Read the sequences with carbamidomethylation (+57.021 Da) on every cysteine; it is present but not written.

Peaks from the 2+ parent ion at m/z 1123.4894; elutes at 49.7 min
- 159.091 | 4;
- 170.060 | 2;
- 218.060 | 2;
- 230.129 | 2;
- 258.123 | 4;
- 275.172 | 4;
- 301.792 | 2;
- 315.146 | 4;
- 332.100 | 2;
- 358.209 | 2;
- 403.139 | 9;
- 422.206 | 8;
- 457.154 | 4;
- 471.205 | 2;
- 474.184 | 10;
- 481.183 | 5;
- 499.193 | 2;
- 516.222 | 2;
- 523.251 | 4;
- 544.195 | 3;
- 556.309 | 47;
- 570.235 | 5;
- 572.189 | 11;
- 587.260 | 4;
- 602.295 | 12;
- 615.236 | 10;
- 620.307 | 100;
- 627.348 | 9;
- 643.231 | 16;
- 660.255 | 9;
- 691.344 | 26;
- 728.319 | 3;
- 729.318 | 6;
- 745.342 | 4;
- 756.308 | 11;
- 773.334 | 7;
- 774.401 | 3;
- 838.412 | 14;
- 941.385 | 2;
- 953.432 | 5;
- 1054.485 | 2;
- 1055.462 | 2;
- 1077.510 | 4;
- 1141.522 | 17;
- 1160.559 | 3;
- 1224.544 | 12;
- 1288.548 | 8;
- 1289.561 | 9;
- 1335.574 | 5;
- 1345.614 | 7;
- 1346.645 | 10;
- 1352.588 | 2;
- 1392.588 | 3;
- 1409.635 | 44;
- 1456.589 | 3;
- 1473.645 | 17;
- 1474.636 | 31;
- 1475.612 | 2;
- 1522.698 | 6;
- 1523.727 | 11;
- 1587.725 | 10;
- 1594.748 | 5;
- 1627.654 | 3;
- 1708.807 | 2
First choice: WAGCNALGQM[Oxidation]STDFAPTM[Oxidation]QK
Match confidence: 99%
Modified residues: oxidation on M10 and oxidation on M18; Elemental formula: C94H144N26O32S3; Theoretical neutral mass: 2244.9602 Da; Error: +1.8 ppm; Backbone bonds with an ion: 14 of 19; Protein: Importin N-terminal domain-containing protein (SMACR_03526, A0A8S9A677); Protein positions: 430-449; Neutral mass: 2244.964 Da; Residues whose order the peaks leave open: W1-A2, C4-A6, G8-Q9, Q19-K20
Explained peaks: {"W immonium": 159.091, "int GC": 218.060, "a2": 230.129, "b2": 258.123, "y2": 275.172, "b3": 315.146, "int GCN": 332.100, "y3-CH4SO": 358.209, "int AGCN": 403.139, "y3": 422.206, "y4": 523.251, "y5-CH4SO": 556.309, "b5-NH3": 572.189, "y5-H2O": 602.295, "y5": 620.307, "y6-CH4SO": 627.348, "b6-NH3": 643.231, "b6": 660.255, "y6": 691.344, "y13-H2O^2": 728.319, "a7": 745.342, "b7-NH3": 756.308, "b7": 773.334, "y7": 838.412, "b9-NH3": 941.385, "y8": 953.432, "y9": 1054.485, "y10": 1141.522, "y11": 1288.548, "y11 M+1": 1289.561, "y13-CH4SO": 1409.635, "y13-NH3": 1456.589, "y13": 1473.645}

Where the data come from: This one is from Sordaria macrospora. Sample details: strain: R19027 (wild type); genotype: wild type; genome: PRJNA391581; material: mycelium; time: 7 days; medium: BMM liquid medium; method: trypsin digestion, pH 8. The digestion used trypsin.